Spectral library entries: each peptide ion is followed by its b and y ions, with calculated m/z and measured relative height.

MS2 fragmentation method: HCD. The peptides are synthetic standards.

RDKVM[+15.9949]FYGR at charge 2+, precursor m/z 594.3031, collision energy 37
175.12	100	y1
232.14	14	y2
272.14	74	b2
395.20	11	y3
400.23	17	b3
499.30	18	b4
542.27	29	y4
646.33	5	b5
689.31	7	y5
788.38	5	y6
793.40	4	b6
916.47	5	y7
1013.49	6	b8
1031.50	10	y8

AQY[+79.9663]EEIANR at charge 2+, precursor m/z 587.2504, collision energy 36
175.12	32	y1
200.10	55	b2
289.16	24	y2
360.20	94	y3
443.13	22	b3
473.28	60	y4
551.73	3	y8 2+
572.18	5	b4
602.33	55	y5
701.22	3	b5
731.37	57	y6
974.40	100	y7

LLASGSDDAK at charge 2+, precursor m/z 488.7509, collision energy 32
147.11	3	y1
218.15	10	y2
227.18	34	b2
298.21	3	b3
333.18	7	y3
448.20	3	y4
535.24	3	y5
592.26	15	y6
679.29	33	y7
750.33	100	y8
863.41	14	y9

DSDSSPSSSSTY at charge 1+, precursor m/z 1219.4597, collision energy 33
203.07	5	b2
283.13	7	y2
318.09	6	b3
370.16	3	y3
405.13	5	b4
492.16	10	b5
544.22	3	y5
589.21	5	b6
631.26	3	y6
676.24	10	b7
728.31	100	y7
763.27	6	b8
815.34	8	y8
850.31	5	b9

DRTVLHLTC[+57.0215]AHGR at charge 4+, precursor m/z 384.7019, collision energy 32
175.12	45	y1
185.10	26	y3 2+
220.62	3	y4 2+
232.14	65	y2
272.14	12	b2
300.64	24	y5 2+
317.82	29	y8 3+
351.16	34	y6 2+
355.52	4	y9 3+
361.70	42	b6 2+
369.20	57	y3
373.18	34	b3
407.70	17	y7 2+
418.24	8	b7 2+
422.22	2	y11 3+
440.24	51	y4
468.77	14	b8 2+
472.25	71	b4
474.26	3	y12 3+
476.23	16	y8 2+
548.78	7	b9 2+
585.34	100	b5
600.27	46	y5
701.31	58	y6
722.39	18	b6
814.40	21	y7

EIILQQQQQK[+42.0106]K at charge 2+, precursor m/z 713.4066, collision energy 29
147.11	19	y1
243.13	100	b2
317.22	27	y2
356.22	59	b3
415.23	3	y6 2+
445.28	17	y3
469.30	8	b4
479.26	14	y7 2+
535.80	24	y8 2+
573.34	20	y4
592.34	16	y9 2+
597.36	4	b5
701.39	30	y5
725.42	3	b6
829.45	67	y6
853.48	2	b7
957.51	79	y7
1070.60	88	y8
1183.68	32	y9
1279.70	1	b10

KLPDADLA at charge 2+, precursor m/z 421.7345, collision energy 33
203.14	17	y2
242.19	13	b2
263.16	1	b5 2+
339.24	2	b3
454.27	16	b4
525.30	14	b5
601.28	2	y6
640.33	100	b6
753.41	6	b7

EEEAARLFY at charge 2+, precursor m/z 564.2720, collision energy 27
182.08	72	y1
259.09	25	b2
329.15	27	y2
343.66	1	b6 2+
370.71	1	y6 2+
388.14	6	b3
400.20	3	b7 2+
442.23	1	y3
598.33	35	y4
669.37	74	y5
686.31	8	b6
740.41	85	y6
799.39	21	b7
869.45	100	y7
946.46	23	b8
998.49	6	y8

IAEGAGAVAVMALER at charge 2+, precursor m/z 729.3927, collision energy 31
175.12	12	y1
185.13	47	b2
304.16	6	y2
314.17	10	b3
371.19	10	b4
417.25	7	y3
442.23	7	b5
488.28	15	y4
499.25	5	b6
570.29	10	b7
619.32	30	y5
637.33	3	y13 2+
669.36	5	b8
672.85	1	y14 2+
718.39	35	y6
740.39	3	b9
789.43	100	y7
888.50	73	y8
959.53	28	y9
1016.56	94	y10
1087.59	20	y11
1144.61	50	y12
1273.66	24	y13
1344.69	8	y14